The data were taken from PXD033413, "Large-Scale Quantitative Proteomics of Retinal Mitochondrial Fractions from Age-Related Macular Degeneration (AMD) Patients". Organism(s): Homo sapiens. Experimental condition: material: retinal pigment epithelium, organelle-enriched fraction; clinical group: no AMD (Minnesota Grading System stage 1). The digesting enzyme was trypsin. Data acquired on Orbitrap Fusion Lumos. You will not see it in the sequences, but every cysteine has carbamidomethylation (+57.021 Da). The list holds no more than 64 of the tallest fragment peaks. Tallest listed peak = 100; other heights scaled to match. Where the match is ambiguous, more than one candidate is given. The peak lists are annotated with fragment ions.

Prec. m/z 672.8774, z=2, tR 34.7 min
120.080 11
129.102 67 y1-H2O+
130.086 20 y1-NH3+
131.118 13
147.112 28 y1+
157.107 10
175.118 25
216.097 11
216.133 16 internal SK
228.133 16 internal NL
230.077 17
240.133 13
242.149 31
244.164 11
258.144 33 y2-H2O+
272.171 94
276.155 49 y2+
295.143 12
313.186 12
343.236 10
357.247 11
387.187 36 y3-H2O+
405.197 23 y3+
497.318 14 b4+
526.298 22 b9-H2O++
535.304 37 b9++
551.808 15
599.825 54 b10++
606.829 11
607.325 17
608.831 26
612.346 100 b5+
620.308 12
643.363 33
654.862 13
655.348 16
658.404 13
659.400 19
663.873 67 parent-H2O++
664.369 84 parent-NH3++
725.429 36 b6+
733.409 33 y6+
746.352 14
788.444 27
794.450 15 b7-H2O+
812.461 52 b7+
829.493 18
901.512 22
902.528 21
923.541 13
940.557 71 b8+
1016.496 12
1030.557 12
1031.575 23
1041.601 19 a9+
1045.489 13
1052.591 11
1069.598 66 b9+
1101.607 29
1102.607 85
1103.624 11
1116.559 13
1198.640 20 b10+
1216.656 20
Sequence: RNLLDLSKEEK
Reliability: 99%
Error: -0.5 ppm | Share of listed intensity explained: 55% | Bonds covered: 7 of 10 | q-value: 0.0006 | Species: Homo sapiens | Order not shown by the fragments: R1-L4